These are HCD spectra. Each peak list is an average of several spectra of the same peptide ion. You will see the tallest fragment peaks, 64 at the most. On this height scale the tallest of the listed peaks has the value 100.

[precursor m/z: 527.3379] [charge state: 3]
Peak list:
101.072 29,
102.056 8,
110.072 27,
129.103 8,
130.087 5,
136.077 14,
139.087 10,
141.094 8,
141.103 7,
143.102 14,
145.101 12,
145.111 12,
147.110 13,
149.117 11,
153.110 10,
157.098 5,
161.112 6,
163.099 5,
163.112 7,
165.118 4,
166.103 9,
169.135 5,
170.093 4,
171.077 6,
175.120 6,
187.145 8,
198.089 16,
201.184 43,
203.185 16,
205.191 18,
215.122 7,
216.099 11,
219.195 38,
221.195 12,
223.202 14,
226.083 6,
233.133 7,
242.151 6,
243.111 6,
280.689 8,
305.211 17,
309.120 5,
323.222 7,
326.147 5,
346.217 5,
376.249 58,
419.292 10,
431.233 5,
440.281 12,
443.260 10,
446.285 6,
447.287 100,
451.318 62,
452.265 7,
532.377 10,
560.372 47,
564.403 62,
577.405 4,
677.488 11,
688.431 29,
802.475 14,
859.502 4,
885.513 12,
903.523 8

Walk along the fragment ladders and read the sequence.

The precursor, m/z 527.3379 with charge state 3+, has neutral mass 1578.992 Da.

y-ion ladder, read starting at the C-terminus, from H2O plus a proton (19.018):
y1 451.318: +432.300 = K(+304.21)
y2 564.403: +113.085 = L/I
y3 677.488: +113.085 = L/I
Taking the last y ion from MH+ leaves 902.51 = a gap, left open

b ions read from the N-terminal end; the starting point is a proton (1.007):
b1 376.249: +375.242 = A with the terminal +304.21
b2 447.287: +71.038 = A
b3 560.372: +113.085 = L/I
b4 688.431: +128.059 = Q
b5 802.475: +114.044 = N
b6 903.523: +101.048 = T
Remaining mass between the last b ion and MH+ - H2O: 658.47 = a gap, left open

The matching sequence is [iTRAQ8plex]-AALQNTILK[iTRAQ8plex], which has a calculated mass of 1578.992 Da. The steps do not tell L from I, so the letters chosen there are not shown by the ladders.

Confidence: 99%
Peak identities: b2+ 447.287, y1+ 451.318, y2+ 564.403, b1+ 376.249, b3+ 560.372, b4+ 688.431, Q immonium 101.072, whole tag 305.211, internal NT-H2O 198.089, b5+ 802.475, b6-H2O+ 885.513, internal NT 216.099, y3+ 677.488, a3+ 532.377, a2+ 419.292, b6+ 903.523, internal LQ 242.151, internal QN 243.111